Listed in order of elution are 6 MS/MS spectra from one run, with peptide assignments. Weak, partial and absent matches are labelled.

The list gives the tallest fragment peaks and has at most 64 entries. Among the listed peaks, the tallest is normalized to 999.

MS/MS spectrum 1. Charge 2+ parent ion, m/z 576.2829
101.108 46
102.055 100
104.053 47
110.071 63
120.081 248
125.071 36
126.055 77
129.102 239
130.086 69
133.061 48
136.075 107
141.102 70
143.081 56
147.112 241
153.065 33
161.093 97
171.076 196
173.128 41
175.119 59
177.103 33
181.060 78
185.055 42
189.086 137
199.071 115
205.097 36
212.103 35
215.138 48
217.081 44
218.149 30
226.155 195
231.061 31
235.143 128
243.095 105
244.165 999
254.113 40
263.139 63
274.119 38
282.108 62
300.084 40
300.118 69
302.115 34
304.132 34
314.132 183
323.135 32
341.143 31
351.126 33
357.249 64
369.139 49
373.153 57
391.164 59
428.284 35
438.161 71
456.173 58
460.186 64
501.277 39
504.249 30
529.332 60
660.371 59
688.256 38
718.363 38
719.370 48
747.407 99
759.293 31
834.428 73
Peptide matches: {"ESTSSMTAIPK": 0.99}
Chemical formula: C47H82N12O19S
Mass error: -2.4 ppm
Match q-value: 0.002
Stretches of unproven order: E1-S2
Explained peaks:
101.108 46 immonium K
102.055 100 a1
104.053 47 immonium M
110.071 63 n/a
120.081 248 n/a
125.071 36 n/a
126.055 77 n/a
129.102 239 y1-H2O
130.086 69 y1-NH3
133.061 48 n/a
136.075 107 n/a
141.102 70 n/a
143.081 56 n/a
147.112 241 y1
153.065 33 n/a
161.093 97 n/a
171.076 196 n/a
173.128 41 n/a
175.119 59 n/a
177.103 33 n/a
181.060 78 n/a
185.055 42 n/a
189.086 137 a2
199.071 115 b2-H2O
205.097 36 n/a
212.103 35 n/a
215.138 48 n/a
217.081 44 b2
218.149 30 n/a
226.155 195 y2-H2O
231.061 31 n/a
235.143 128 n/a
243.095 105 n/a
244.165 999 y2
254.113 40 n/a
263.139 63 n/a
274.119 38 n/a
282.108 62 n/a
300.084 40 n/a
300.118 69 b3-H2O
302.115 34 n/a
304.132 34 internal-MTA
314.132 183 n/a
323.135 32 n/a
341.143 31 n/a
351.126 33 n/a
357.249 64 y3
369.139 49 n/a
373.153 57 n/a
391.164 59 internal-SMTA
428.284 35 y4
438.161 71 n/a
456.173 58 n/a
460.186 64 n/a
501.277 39 n/a
504.249 30 n/a
529.332 60 y5
660.371 59 y6
688.256 38 n/a
718.363 38 n/a
719.370 48 n/a
747.407 99 y7
759.293 31 n/a
834.428 73 y8

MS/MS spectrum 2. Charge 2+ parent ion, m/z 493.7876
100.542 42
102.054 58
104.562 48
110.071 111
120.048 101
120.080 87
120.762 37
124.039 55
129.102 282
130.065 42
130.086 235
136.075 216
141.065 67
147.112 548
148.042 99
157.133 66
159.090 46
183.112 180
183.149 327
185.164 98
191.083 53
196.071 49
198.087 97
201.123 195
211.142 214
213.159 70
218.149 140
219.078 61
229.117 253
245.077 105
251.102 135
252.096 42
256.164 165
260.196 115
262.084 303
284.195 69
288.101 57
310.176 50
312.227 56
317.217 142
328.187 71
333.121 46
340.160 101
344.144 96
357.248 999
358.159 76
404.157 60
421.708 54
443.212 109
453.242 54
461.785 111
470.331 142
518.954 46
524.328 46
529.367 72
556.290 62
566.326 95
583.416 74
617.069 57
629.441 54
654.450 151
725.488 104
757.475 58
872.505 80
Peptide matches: {"GGM[+15.9949]AALIPIK": 0.99}
Chemical formula: C44H79N11O12S
Mass error: -2.4 ppm
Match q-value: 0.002
Stretches of unproven order: G1-M3
Explained peaks:
100.542 42 n/a
102.054 58 n/a
104.562 48 n/a
110.071 111 n/a
120.048 101 n/a
120.080 87 n/a
120.762 37 n/a
124.039 55 n/a
129.102 282 y1-H2O
130.065 42 n/a
130.086 235 y1-NH3
136.075 216 n/a
141.065 67 n/a
147.112 548 y1
148.042 99 n/a
157.133 66 n/a
159.090 46 n/a
183.112 180 n/a
183.149 327 n/a
185.164 98 n/a
191.083 53 n/a
196.071 49 n/a
198.087 97 b3-CH4SO
201.123 195 n/a
211.142 214 n/a
213.159 70 n/a
218.149 140 n/a
219.078 61 n/a
229.117 253 n/a
245.077 105 n/a
251.102 135 n/a
252.096 42 n/a
256.164 165 internal-AAL
260.196 115 y2
262.084 303 b3
284.195 69 n/a
288.101 57 n/a
310.176 50 n/a
312.227 56 n/a
317.217 142 n/a
328.187 71 n/a
333.121 46 b4
340.160 101 b5-CH4SO
344.144 96 n/a
357.248 999 y3
358.159 76 n/a
404.157 60 b5
421.708 54 n/a
443.212 109 n/a
453.242 54 b6-CH4SO
461.785 111 precursor-CH4SO²⁺
470.331 142 y4
518.954 46 n/a
524.328 46 n/a
529.367 72 n/a
556.290 62 n/a
566.326 95 b7-CH4SO
583.416 74 y5
617.069 57 n/a
629.441 54 n/a
654.450 151 y6
725.488 104 y7
757.475 58 n/a
872.505 80 n/a

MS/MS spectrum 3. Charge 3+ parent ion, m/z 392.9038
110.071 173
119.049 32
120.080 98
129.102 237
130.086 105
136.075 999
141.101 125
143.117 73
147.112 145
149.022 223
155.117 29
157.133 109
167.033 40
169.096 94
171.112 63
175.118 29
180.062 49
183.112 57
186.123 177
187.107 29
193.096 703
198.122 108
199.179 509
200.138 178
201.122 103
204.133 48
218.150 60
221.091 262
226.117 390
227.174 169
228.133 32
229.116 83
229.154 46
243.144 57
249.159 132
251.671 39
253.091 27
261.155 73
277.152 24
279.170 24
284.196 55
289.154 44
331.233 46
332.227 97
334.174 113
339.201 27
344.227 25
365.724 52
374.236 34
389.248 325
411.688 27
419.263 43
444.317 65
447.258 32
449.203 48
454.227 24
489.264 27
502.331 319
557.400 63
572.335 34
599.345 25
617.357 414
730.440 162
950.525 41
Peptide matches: {"ILGYIDIGK[+57.0215]K": 0.70}
Explained peaks:
110.071 173 n/a
119.049 32 n/a
120.080 98 n/a
129.102 237 y1-H2O
130.086 105 y1-NH3
136.075 999 immonium Y
141.101 125 n/a
143.117 73 internal-LG-CO
147.112 145 y1
149.022 223 n/a
155.117 29 n/a
157.133 109 n/a
167.033 40 n/a
169.096 94 n/a
171.112 63 internal-LG
175.118 29 n/a
180.062 49 n/a
183.112 57 n/a
186.123 177 n/a
187.107 29 n/a
193.096 703 internal-GY-CO
198.122 108 n/a
199.179 509 a2
200.138 178 n/a
201.122 103 internal-ID-CO
204.133 48 n/a
218.150 60 n/a
221.091 262 internal-GY
226.117 390 n/a
227.174 169 b2
228.133 32 n/a
229.116 83 internal-ID
229.154 46 n/a
243.144 57 internal-GK[+57.0215]
249.159 132 internal-YI-CO
251.671 39 y4²⁺
253.091 27 n/a
261.155 73 n/a
277.152 24 internal-YI
279.170 24 n/a
284.196 55 b3
289.154 44 n/a
331.233 46 n/a
332.227 97 y2
334.174 113 internal-LGY
339.201 27 n/a
344.227 25 n/a
365.724 52 y6²⁺
374.236 34 n/a
389.248 325 y3
411.688 27 n/a
419.263 43 a4
444.317 65 n/a
447.258 32 b4
449.203 48 internal-GYID
454.227 24 n/a
489.264 27 n/a
502.331 319 y4
557.400 63 n/a
572.335 34 n/a
599.345 25 y5-H2O
617.357 414 y5
730.440 162 y6
950.525 41 y8

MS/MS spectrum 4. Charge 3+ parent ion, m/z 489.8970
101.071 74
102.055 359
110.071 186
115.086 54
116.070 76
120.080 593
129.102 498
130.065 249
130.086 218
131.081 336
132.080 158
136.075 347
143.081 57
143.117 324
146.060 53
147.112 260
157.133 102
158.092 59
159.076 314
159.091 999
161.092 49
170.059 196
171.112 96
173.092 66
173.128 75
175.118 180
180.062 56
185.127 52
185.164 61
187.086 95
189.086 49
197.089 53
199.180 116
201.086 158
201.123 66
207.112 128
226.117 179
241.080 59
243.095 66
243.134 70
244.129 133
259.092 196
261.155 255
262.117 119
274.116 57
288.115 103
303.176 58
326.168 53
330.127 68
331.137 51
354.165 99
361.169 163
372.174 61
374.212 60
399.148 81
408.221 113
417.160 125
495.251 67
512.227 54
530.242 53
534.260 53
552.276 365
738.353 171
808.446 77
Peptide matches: {"SAEELAEWGSFNK": 0.99}
Chemical formula: C65H94N16O23
Mass error: +1.0 ppm
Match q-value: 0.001
Stretches of unproven order: S1-A2, A6-E7
Explained peaks:
101.071 74 n/a
102.055 359 immonium E
110.071 186 n/a
115.086 54 n/a
116.070 76 n/a
120.080 593 immonium F
129.102 498 y1-H2O
130.065 249 n/a
130.086 218 y1-NH3
131.081 336 y2²⁺
132.080 158 n/a
136.075 347 n/a
143.081 57 n/a
143.117 324 n/a
146.060 53 n/a
147.112 260 y1
157.133 102 internal-LA-CO
158.092 59 n/a
159.076 314 b2
159.091 999 immonium W
161.092 49 n/a
170.059 196 n/a
171.112 96 n/a
173.092 66 internal-AE-CO
173.128 75 n/a
175.118 180 n/a
180.062 56 n/a
185.127 52 internal-LA
185.164 61 n/a
187.086 95 n/a
189.086 49 n/a
197.089 53 n/a
199.180 116 n/a
201.086 158 internal-AE
201.123 66 n/a
207.112 128 n/a
226.117 179 n/a
241.080 59 internal-EE-H2O
243.095 66 n/a
243.134 70 internal-EL
244.129 133 y2-NH3
259.092 196 internal-EE
261.155 255 y2
262.117 119 internal-FN
274.116 57 n/a
288.115 103 b3
303.176 58 n/a
326.168 53 n/a
330.127 68 internal-AEE
331.137 51 internal-WGS
354.165 99 internal-EEL-H2O
361.169 163 y6-NH3²⁺
372.174 61 internal-EEL
374.212 60 n/a
399.148 81 b4-H2O
408.221 113 y3
417.160 125 b4
495.251 67 y4
512.227 54 n/a
530.242 53 b5
534.260 53 y5-H2O
552.276 365 y5
738.353 171 y6
808.446 77 n/a

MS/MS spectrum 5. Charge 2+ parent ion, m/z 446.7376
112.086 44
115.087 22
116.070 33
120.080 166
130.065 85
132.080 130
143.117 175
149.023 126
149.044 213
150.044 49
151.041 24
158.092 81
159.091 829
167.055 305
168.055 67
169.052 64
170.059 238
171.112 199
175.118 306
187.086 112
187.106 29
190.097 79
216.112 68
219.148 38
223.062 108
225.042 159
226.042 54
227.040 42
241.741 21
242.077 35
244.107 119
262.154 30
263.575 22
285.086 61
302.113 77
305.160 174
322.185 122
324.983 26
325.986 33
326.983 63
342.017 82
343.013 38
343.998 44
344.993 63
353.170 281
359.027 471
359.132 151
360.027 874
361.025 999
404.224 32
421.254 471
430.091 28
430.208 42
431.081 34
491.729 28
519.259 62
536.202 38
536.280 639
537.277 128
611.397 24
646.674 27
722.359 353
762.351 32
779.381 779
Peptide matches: {"LGWN[+0.9840]VFR": 0.99}
Chemical formula: C43H61N11O10
Mass error: +0.4 ppm
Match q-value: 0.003
Stretches of unproven order: none
Explained peaks:
112.086 44 immonium R-NH3
115.087 22 n/a
116.070 33 n/a
120.080 166 immonium F
130.065 85 n/a
132.080 130 n/a
143.117 175 a2
149.023 126 n/a
149.044 213 n/a
150.044 49 n/a
151.041 24 n/a
158.092 81 y1-NH3
159.091 829 immonium W
167.055 305 n/a
168.055 67 n/a
169.052 64 n/a
170.059 238 n/a
171.112 199 b2
175.118 306 y1
187.086 112 n/a
187.106 29 n/a
190.097 79 n/a
216.112 68 internal-GW-CO
219.148 38 n/a
223.062 108 n/a
225.042 159 n/a
226.042 54 n/a
227.040 42 n/a
241.741 21 n/a
242.077 35 n/a
244.107 119 internal-GW
262.154 30 n/a
263.575 22 n/a
285.086 61 n/a
302.113 77 internal-WN[+0.9840]
305.160 174 y2-NH3
322.185 122 y2
324.983 26 n/a
325.986 33 n/a
326.983 63 n/a
342.017 82 n/a
343.013 38 n/a
343.998 44 n/a
344.993 63 n/a
353.170 281 y5-NH3²⁺
359.027 471 n/a
359.132 151 internal-GWN[+0.9840]
360.027 874 n/a
361.025 999 n/a
404.224 32 y3-NH3
421.254 471 y3
430.091 28 n/a
430.208 42 n/a
431.081 34 n/a
491.729 28 n/a
519.259 62 y4-NH3
536.202 38 n/a
536.280 639 y4
537.277 128 n/a
611.397 24 n/a
646.674 27 n/a
722.359 353 y5
762.351 32 y6-NH3
779.381 779 y6

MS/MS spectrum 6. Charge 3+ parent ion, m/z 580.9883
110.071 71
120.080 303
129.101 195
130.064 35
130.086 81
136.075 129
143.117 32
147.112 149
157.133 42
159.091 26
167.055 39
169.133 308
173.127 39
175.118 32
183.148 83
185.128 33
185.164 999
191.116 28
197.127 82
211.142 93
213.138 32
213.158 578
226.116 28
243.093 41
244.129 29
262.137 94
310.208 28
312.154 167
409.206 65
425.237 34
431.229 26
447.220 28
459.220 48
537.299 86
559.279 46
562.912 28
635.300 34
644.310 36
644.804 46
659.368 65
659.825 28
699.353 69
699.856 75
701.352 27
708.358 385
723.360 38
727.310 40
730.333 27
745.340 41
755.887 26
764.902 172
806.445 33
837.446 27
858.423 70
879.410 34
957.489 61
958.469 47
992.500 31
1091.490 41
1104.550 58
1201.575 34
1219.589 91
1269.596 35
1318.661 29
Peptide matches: {"IVLPVDFVIADKFDK and a sodium ion in place of a proton (+21.982 Da), position not fixed by the fragments": 0.90}
Explained peaks:
110.071 71 n/a
120.080 303 immonium F
129.101 195 y1-H2O
130.064 35 n/a
130.086 81 y1-NH3
136.075 129 n/a
143.117 32 n/a
147.112 149 y1
157.133 42 internal-IA-CO
159.091 26 n/a
167.055 39 n/a
169.133 308 internal-PV-CO
173.127 39 n/a
175.118 32 n/a
183.148 83 internal-LP-CO
185.128 33 internal-IA
185.164 999 a2
191.116 28 n/a
197.127 82 internal-PV
211.142 93 internal-LP
213.138 32 n/a
213.158 578 b2
226.116 28 n/a
243.093 41 n/a
244.129 29 y2-H2O
262.137 94 y2
310.208 28 internal-VLP
312.154 167 n/a
409.206 65 y3
425.237 34 n/a
431.229 26 n/a
447.220 28 internal-LPVD[+21.9819]
459.220 48 n/a
537.299 86 y4
559.279 46 n/a
562.912 28 n/a
635.300 34 y5-NH3
644.310 36 n/a
644.804 46 n/a
659.368 65 b6
659.825 28 y11²⁺
699.353 69 y12-H2O²⁺
699.856 75 y12-H2O²⁺ 13C
701.352 27 n/a
708.358 385 y12²⁺
723.360 38 y6
727.310 40 n/a
730.333 27 n/a
745.340 41 n/a
755.887 26 y13-H2O²⁺
764.902 172 y13²⁺
806.445 33 b7
837.446 27 n/a
858.423 70 n/a
879.410 34 n/a
957.489 61 n/a
958.469 47 n/a
992.500 31 n/a
1091.490 41 n/a
1104.550 58 n/a
1201.575 34 y10-H2O
1219.589 91 y10
1269.596 35 n/a
1318.661 29 y11

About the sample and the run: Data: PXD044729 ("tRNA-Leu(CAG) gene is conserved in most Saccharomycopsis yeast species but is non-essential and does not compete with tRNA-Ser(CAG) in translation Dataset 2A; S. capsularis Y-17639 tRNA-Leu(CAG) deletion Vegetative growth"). Taxon: Saccharomycopsis capsularis. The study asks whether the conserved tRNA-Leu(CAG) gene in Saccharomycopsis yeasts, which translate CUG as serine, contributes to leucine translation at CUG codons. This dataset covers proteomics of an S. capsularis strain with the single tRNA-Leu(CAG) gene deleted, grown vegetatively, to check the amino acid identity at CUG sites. Sample details: strain: NRRL Y-17639; genotype: tRNA-Leu(CAG) deletion; material: cells; medium: YPD agar; time: 3 days vegetative growth. Protease used: trypsin. Mass spectrometer: Q Exactive. Fragmentation method: HCD.